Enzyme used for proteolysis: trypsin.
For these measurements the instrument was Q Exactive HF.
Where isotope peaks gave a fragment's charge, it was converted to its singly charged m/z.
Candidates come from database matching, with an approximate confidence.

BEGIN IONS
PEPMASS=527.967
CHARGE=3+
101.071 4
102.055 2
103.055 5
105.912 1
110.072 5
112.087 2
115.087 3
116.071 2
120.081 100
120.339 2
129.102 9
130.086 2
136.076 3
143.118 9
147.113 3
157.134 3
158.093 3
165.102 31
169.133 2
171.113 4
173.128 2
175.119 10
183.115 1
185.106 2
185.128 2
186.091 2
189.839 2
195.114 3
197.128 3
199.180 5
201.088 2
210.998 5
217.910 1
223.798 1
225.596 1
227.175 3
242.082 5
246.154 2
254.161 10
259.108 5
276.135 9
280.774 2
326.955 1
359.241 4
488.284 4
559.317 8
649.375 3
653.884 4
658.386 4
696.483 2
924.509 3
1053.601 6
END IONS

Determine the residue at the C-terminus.
Arginine (R)

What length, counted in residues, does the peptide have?
14 amino acid residues.

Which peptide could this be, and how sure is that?
FQPRPVAQVAEIAR (99%)

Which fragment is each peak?
m/z 175.12: y1
m/z 246.15: y2
m/z 359.24: y3
m/z 488.28: y4
m/z 559.32: y5
m/z 658.39: y6
m/z 1053.60: y10
m/z 653.88: y12²⁺
m/z 276.14: b2
m/z 924.51: b8
m/z 158.09: y1-NH3
m/z 259.11: b2-NH3
m/z 143.12: VA-CO internal
m/z 157.13: IA-CO internal
m/z 169.13: PV-CO internal
m/z 171.11: VA internal
m/z 185.13: IA internal
m/z 197.13: PV internal
m/z 201.09: AE internal
m/z 254.16: PR internal
m/z 649.38: PRPVAQ internal
m/z 101.07: imm Q
m/z 102.06: imm E
m/z 112.09: imm R-NH3
m/z 120.08: imm F